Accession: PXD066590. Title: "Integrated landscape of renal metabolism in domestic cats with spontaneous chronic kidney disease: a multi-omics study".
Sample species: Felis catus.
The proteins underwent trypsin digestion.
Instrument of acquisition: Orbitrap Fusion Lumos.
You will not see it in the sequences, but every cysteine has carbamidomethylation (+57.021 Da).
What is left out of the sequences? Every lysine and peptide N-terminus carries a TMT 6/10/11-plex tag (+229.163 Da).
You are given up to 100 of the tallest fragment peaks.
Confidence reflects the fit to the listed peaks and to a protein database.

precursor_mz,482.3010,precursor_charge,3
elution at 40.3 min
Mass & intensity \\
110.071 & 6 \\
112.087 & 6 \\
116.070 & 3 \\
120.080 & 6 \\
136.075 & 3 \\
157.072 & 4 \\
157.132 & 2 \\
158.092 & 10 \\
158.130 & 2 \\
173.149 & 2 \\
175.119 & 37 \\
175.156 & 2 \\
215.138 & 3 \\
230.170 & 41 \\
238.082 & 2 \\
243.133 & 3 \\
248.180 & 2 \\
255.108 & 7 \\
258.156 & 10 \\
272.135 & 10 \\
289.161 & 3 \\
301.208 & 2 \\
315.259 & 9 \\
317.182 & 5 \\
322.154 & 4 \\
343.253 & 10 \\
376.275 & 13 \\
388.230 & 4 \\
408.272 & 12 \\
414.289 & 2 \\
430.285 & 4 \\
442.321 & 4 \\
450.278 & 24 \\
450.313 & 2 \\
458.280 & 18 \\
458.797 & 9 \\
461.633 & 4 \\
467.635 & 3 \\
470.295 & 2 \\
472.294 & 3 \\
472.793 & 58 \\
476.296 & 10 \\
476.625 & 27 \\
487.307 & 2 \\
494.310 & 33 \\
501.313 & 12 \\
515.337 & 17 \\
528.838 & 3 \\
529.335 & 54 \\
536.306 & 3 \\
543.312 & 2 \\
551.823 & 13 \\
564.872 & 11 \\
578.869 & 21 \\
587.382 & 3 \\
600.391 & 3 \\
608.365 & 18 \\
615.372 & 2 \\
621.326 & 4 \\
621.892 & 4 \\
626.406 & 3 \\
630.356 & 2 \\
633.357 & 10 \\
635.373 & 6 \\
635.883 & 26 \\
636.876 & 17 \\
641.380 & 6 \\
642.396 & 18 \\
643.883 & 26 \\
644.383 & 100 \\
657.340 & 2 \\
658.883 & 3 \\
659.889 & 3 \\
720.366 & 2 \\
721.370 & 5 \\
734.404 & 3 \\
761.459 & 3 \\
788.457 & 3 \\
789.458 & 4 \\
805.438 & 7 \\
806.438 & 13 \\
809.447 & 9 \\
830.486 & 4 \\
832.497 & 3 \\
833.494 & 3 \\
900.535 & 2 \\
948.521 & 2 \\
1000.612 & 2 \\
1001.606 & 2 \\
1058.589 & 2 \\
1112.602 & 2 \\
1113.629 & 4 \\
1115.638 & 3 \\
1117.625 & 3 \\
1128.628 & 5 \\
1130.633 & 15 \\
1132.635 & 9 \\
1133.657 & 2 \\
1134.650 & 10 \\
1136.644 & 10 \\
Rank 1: IDKELVNR
Match confidence: 0.99
PTMs: only the fixed ones
Elemental formula: C58[13C]8H115N15[15N]2O18
Calculated mass: 1443.8815 Da
Precursor mass error: -0.2 ppm
Matched intensity: 42%
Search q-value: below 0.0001
Protein: Tryptophan--tRNA ligase, cytoplasmic (WARS1, A0ABI7XNA1)
Residues: 117-124
Organism: Felis catus
Measured neutral mass: 1443.881 Da
Stretches of unproven order: none
Peak labels:
112.087 → R-NH3 immonium
158.092 → y1-NH3
175.119 → y1
230.170 → whole tag
272.135 → y2-NH3
289.161 → y2
315.259 → a1
343.253 → b1
388.230 → y3
408.272 → b3²⁺
430.285 → a2
458.280 → b2
472.793 → b4²⁺
476.296 → precursor-H2O³⁺
476.625 → precursor-NH3³⁺
494.310 → y6²⁺
501.313 → y4
529.335 → b5²⁺
543.312 → y7-NH3²⁺
551.823 → y7²⁺
578.869 → b6²⁺
600.391 → internal KEL
630.356 → y5